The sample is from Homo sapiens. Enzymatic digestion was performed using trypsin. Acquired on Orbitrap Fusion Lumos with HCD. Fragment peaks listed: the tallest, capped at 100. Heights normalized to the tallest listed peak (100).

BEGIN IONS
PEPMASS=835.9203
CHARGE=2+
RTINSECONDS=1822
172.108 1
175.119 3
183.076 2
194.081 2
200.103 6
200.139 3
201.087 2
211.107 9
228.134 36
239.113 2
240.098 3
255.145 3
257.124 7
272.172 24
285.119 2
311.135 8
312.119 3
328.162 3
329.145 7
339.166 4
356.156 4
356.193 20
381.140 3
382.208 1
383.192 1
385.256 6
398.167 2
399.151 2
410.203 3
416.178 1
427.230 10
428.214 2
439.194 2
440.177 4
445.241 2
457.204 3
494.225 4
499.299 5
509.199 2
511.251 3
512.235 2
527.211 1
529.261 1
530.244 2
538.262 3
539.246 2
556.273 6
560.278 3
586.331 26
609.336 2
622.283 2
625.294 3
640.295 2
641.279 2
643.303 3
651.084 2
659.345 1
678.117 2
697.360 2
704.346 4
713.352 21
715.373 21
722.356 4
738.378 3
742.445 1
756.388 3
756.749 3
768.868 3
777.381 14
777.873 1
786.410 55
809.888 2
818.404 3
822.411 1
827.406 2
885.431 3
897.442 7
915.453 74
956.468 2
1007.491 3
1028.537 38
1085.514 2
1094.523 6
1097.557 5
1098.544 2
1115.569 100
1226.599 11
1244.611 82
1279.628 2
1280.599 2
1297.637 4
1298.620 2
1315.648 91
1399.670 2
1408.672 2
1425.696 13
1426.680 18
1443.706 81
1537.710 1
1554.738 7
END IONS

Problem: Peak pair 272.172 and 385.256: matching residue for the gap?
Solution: Delta = 113.084; match: leucine or isoleucine (L/I) (residue mass 113.084).

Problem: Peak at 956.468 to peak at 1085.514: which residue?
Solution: Subtraction gives 129.046, which matches the residue mass of glutamate (E) (129.043).

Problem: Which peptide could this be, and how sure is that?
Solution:
#1 VQQAESLEAESNLPR (prob. 0.99)

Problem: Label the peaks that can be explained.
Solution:
  175.12 y1
  272.17 y2
  385.26 y3
  499.30 y4
  586.33 y5
  715.37 y6
  786.41 y7
  915.45 y8
  1028.54 y9
  1115.57 y10
  1244.61 y11
  1315.65 y12
  1443.71 y13
  722.36 y13++
  228.13 b2
  356.19 b3
  427.23 b4
  556.27 b5
  643.30 b6
  756.39 b7
  885.43 b8
  956.47 b9
  1085.51 b10
  1399.67 b13
  255.15 y2-NH3
  697.36 y6-H2O
  897.44 y8-H2O
  1097.56 y10-H2O
  1098.54 y10-NH3
  1226.60 y11-H2O
  1297.64 y12-H2O
  1298.62 y12-NH3
  1425.70 y13-H2O
  1426.68 y13-NH3
  713.35 y13-H2O++
  1554.74 y14-NH3
  777.38 y14-H2O++
  777.87 y14-NH3++
  211.11 b2-NH3
  339.17 b3-NH3
  410.20 b4-NH3
  538.26 b5-H2O
  539.25 b5-NH3
  625.29 b6-H2O
  738.38 b7-H2O
  200.14 a2
  827.41 prec-NH3++
  172.11 internal QA-CO
  183.08 internal AE-H2O
  200.10 internal QA
  201.09 internal AE
  257.12 internal QQ
  311.14 internal QAE-H2O
  328.16 internal QQA
  329.15 internal QAE
  416.18 internal QAES
  457.20 internal QQAE

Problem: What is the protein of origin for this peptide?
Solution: Transcription factor SOX-11 (SOX11, P35716), residues 2 to 16.

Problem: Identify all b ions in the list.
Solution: b2, b3, b4, b5, b6, b7, b8, b9, b10 and b13.